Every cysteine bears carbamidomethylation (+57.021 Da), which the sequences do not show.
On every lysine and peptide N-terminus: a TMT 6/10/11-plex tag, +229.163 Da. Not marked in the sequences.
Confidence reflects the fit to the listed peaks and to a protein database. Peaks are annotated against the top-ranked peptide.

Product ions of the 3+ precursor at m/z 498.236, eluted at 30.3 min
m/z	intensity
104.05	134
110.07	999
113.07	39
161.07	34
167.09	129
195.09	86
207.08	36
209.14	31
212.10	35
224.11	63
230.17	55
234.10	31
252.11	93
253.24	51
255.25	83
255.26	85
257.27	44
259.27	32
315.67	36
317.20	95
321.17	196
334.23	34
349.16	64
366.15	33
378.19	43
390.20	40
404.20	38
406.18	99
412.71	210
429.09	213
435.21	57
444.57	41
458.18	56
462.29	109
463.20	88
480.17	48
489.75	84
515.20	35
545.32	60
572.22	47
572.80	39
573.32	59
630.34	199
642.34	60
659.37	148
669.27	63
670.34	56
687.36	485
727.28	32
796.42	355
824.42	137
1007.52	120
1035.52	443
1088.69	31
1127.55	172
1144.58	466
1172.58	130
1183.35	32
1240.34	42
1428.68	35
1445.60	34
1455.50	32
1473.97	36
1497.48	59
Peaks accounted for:
  104.05 M immonium
  110.07 H immonium
  167.09 internal GH-28
  195.09 internal GH
  207.08 y2
  212.10 internal PGG
  230.17 cleaved tag
  252.11 internal GGH
  317.20 b1
  349.16 internal GGHP
  404.20 b6-17^2
  406.18 internal PGGHG
  412.71 b6^2
  458.18 y5
  463.20 internal PGGHGG
  489.75 b8^2
  515.20 y6
  545.32 a3
  572.22 y7
  573.32 b3
  630.34 b4
  659.37 a5
  669.27 y8
  670.34 b5-17
  687.36 b5
  796.42 a6
  824.42 b6
  1007.52 a9
  1035.52 b9
  1144.58 a10
  1172.58 b10
Best hit: SQQGGHPGGHGGMG, confident, 99%
Theoretical neutral mass: 1491.6840 Da; Cleavages seen: 10 of 13; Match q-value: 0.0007; Taxon: Cyprinodon variegatus; Precursor neutral mass: 1491.686 Da; Specificity: one end was not made by the enzyme

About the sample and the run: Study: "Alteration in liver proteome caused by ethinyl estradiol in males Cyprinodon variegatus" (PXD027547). Sample: Cyprinodon variegatus. The sample: run type: fraction series; material: liver; sex: male; TMT mix: 5 ethinyl estradiol 100 ng/L pools and 5 solvent control (DMSO) pools; time: 7 days exposure. Digested with trypsin. Data were collected on LTQ Orbitrap Elite.